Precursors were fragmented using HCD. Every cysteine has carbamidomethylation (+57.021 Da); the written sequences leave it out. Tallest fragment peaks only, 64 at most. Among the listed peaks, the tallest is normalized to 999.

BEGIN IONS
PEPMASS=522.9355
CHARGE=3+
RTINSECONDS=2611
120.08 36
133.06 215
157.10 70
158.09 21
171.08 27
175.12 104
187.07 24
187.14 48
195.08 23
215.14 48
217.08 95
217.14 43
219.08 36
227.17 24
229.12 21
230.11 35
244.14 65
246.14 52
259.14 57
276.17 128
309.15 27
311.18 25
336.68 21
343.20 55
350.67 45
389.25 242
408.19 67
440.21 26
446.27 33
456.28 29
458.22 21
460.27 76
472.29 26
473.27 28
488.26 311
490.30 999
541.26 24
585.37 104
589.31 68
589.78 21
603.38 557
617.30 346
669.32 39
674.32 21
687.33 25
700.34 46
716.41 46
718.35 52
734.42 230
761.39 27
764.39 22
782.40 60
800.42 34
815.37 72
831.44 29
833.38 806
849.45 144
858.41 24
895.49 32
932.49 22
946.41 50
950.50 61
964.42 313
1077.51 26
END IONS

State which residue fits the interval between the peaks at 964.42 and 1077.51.
The step is 113.09; leucine or isoleucine (L/I) has residue mass 113.08 and matches it.

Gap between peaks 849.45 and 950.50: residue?
Gap 101.05: threonine (T), residue mass 101.05.

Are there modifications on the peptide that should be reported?
No.

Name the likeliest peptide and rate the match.
RSPFETDMLTLTR
Reliability: high
Other candidates: -

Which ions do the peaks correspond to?
ion	m/z
y1	175.12
y2	276.17
y3	389.25
y4	490.30
y5	603.38
y6	734.42
y7	849.45
y8	950.50
b2	244.14
b4	488.26
b5	617.30
b5++	309.15
b6	718.35
b7	833.38
b8	964.42
b9	1077.51
b10++	589.78
y1-NH3	158.09
y2-NH3	259.14
y4-H2O	472.29
y4-NH3	473.27
y5-H2O	585.37
y6-H2O	716.41
y7-H2O	831.44
y8-H2O	932.49
b6-H2O	700.34
b6-H2O++	350.67
b7-H2O	815.37
b7-H2O++	408.19
b8-H2O	946.41
a4	460.27
a5	589.31
internal LT-CO	187.14
internal LT	215.14
internal TD	217.08
F immonium	120.08

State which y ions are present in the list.
y1, y2, y3, y4, y5, y6, y7 and y8.

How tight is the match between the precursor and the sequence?
Calc. m/z 522.9363, error -1.6 ppm.

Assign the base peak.
The m/z 490.30 peak is y4, meaning the last 4 residues (TLTR), charge 1+.

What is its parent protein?
Fructose-1,6-bisphosphatase isozyme 2 (FBP2, O00757), residues 4 to 16.